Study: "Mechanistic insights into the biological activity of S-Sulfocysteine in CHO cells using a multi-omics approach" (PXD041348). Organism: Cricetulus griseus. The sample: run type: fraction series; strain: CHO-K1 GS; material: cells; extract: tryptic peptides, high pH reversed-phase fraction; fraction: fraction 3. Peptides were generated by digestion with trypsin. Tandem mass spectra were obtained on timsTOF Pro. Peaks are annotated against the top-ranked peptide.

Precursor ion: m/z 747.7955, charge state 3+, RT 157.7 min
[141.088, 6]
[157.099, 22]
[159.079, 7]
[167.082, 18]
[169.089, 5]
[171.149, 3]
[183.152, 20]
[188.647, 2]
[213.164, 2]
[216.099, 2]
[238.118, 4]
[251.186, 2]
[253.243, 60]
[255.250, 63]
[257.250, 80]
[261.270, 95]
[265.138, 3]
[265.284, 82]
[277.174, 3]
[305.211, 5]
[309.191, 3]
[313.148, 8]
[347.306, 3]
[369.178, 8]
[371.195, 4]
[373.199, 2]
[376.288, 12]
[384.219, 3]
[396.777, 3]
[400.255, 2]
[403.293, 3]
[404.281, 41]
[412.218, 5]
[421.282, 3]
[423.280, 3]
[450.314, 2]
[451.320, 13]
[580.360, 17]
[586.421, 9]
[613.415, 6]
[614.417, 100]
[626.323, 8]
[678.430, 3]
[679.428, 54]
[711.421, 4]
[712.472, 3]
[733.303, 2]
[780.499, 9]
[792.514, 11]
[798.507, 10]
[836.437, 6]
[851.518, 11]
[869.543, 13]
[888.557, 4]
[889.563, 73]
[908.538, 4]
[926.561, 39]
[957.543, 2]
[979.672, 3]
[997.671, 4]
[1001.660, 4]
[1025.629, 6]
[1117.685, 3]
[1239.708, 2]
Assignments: {"y1 +K[TMTpro]": 451.320, "y2 +E": 580.360, "y3 +V": 679.428, "y4 +I": 792.514, "y5 +P": 889.563, "y7 +DI": 1117.685, "b1 +[TMTpro]-V": 404.281, "b3 +PL": 614.417, "b5 +PS": 798.507, "b6 +A": 869.543, "b7 +G": 926.561, "b8 +V": 1025.629, "b10 +VD": 1239.708, "b5-H2O": 780.499, "b6-H2O": 851.518, "b7-H2O": 908.538, "a1": 376.288, "a3": 586.421, "int SAG": 216.099, "int PSAG": 313.148, "int PSAGV": 412.218, "cleaved tag": 305.211}
Possible sequences:
  [TMTpro]-VPLPSAGVVDIPIVEK[TMTpro] | 99%
Mods: a TMTpro tag on the N-terminus and a TMTpro tag on K16 | Molecular formula: C92[13C]14H179N19[15N]4O28 | Share of listed intensity explained: 44% | Protein: Pseudouridylate synthase RPUSD4, mitochondrial (Rpusd4, G3HFJ7) | Position in protein: 192-207 | Protein's organism: Cricetulus griseus | Precursor neutral mass: 2240.365 Da | Residues whose order the peaks leave open: P2-L3, P4-S5